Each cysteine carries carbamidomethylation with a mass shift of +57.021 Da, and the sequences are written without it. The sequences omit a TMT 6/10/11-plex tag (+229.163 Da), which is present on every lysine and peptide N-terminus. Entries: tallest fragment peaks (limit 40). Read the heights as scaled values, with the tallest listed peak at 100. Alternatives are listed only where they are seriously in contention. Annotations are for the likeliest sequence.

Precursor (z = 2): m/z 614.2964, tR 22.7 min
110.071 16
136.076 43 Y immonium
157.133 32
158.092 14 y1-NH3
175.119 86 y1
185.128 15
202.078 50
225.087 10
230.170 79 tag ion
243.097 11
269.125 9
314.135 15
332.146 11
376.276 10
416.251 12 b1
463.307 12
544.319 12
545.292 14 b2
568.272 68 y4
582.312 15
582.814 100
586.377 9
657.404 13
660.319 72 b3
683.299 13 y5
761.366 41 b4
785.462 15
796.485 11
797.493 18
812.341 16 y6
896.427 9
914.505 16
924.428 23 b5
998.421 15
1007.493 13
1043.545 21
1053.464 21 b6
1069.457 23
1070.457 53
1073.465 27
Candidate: WEDTYER
Confidence: confident, 99%
Modifications: only the fixed ones | Molecular formula: C52[13C]4H79N12[15N]O18 | Theoretical neutral mass: 1226.5771 Da | Precursor mass error: +1.0 ppm | Share of listed intensity explained: 47% | Bonds covered: 6 of 6 | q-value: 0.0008 | Neutral mass: 1226.578 Da | Order not shown by the fragments: none

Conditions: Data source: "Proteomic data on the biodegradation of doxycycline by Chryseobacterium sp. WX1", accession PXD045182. Source organism: Chryseobacterium sp. P567. The sample: strain: WX1; material: cells; time: 24 h; medium: doxycycline degradation medium. Protein cleavage by trypsin. These are HCD spectra acquired on Orbitrap Exploris 480.